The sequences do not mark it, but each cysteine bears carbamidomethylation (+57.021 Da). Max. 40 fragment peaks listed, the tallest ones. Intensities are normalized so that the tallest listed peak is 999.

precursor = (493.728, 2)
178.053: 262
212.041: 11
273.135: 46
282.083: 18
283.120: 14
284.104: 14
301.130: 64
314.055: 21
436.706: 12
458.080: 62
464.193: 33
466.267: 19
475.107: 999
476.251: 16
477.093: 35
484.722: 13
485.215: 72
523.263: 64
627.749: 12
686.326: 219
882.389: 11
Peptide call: NWYYNAR (99%)
Modified residues: none | Molecular formula: C46H59N13O12 | Monoisotopic mass: 985.4406 Da | Explained intensity: 27% | Bond coverage: 3 of 6 | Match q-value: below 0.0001 | Order not shown by the fragments: Y4-R7
Identified fragments: 273.135 a2, 283.120 b2-18, 284.104 b2-17, 301.130 b2, 436.706 y6(2+), 464.193 b3, 484.722 precursor-18(2+), 485.215 precursor-17(2+), 523.263 y4, 686.326 y5

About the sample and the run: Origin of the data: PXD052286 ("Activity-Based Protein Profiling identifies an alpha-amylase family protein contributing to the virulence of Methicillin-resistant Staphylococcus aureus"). Organism: Staphylococcus aureus. Live cells labelled with biotinylated probes (2 µM) or DMSO, lysed in RIPA, streptavidin enrichment, on-bead trypsin digestion, C18 cleanup; nanoLC C18 60 min gradient, Orbitrap Exploris 480 DDA Top20; Proteome Discoverer 2.5. Conditions of this sample: strain: USA300 JE2; material: cells; medium: tryptic soy agar with 100 mM MgCl2; time: 24 h growth; extract: streptavidin enrichment of probe-labelled proteins. The digestion used trypsin. The peptide ions were fragmented by CID.